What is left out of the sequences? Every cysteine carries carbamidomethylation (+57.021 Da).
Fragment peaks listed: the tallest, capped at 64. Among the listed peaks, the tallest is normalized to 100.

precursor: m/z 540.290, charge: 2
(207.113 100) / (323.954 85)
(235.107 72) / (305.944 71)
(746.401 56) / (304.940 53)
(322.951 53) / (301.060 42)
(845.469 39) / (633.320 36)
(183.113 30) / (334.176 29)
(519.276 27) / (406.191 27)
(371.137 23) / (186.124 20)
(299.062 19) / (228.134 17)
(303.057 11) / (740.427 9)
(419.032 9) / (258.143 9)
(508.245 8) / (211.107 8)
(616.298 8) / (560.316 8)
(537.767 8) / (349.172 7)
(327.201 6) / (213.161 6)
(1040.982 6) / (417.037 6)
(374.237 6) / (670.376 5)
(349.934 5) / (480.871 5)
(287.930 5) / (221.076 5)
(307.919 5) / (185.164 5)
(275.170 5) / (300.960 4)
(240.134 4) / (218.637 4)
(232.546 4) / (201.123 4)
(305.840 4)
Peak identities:
ion	m/z
y2	221.076
y3	349.172
y4	406.191
y5	519.276
y6	633.320
y7	746.401
y8	845.469
b2	235.107
b3	334.176
y6-NH3	616.298
a2	207.113
VL-CO internal	185.164
GK internal	186.124
VL internal	213.161
LN internal	228.134
VLN internal	327.201
Assignment: SFVLNLGKDS [99%]
PTMs: none | Formula: C48H78N12O16 | Calculated mass: 1078.5659 Da | Matched intensity: 47% | Species: Homo sapiens | Residues whose order the peaks leave open: S1-F2, D9-S10

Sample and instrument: The sample is from Homo sapiens. The sample: material: exosomes (extracellular vesicles) from AML blasts; clinical group: acute myeloid leukemia; method: LC-MS/MS, Q Exactive. Fragmentation was carried out by HCD.